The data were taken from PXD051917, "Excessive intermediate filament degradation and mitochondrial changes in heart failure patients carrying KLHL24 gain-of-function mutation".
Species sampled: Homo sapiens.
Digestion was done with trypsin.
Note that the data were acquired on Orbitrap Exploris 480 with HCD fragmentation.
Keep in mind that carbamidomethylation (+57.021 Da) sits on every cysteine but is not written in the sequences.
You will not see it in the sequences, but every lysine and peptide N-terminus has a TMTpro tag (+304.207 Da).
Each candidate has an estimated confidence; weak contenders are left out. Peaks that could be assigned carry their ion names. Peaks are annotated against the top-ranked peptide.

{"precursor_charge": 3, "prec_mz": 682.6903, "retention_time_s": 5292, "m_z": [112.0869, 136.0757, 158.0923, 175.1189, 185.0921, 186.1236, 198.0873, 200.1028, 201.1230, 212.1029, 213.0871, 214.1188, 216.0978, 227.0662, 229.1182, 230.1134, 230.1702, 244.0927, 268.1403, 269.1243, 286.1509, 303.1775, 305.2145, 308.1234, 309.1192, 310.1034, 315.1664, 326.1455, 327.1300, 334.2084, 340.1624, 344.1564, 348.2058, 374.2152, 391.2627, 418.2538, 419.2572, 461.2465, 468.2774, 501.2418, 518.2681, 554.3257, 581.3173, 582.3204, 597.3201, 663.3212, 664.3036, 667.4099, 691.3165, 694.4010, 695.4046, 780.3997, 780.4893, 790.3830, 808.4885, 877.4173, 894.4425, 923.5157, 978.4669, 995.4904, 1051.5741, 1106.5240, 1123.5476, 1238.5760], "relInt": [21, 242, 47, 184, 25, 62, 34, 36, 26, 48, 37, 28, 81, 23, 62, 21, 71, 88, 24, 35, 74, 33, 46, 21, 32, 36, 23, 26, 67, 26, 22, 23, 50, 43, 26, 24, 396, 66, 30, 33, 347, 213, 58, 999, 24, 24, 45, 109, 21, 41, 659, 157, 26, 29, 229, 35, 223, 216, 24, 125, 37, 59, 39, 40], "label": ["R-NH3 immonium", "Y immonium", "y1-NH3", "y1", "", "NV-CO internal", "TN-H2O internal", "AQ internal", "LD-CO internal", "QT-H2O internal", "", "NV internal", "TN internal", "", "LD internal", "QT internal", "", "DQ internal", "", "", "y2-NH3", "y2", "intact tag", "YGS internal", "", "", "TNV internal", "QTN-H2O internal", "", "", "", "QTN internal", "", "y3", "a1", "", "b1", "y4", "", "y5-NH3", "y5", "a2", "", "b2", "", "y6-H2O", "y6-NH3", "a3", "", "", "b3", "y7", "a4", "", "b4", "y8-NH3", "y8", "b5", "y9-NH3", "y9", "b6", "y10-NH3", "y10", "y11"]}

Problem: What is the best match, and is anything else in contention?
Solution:
1. NYILDQTNVYGSAQR	99%

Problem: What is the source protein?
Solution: Heterogeneous nuclear ribonucleoprotein U-like protein 1 (HNRNPUL1, Q9BUJ2), residues 501 to 515.

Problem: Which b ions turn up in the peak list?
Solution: b1, b2, b3, b4, b5 and b6.

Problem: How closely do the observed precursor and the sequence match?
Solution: The error is -0.6 ppm relative to the theoretical m/z of 682.6907.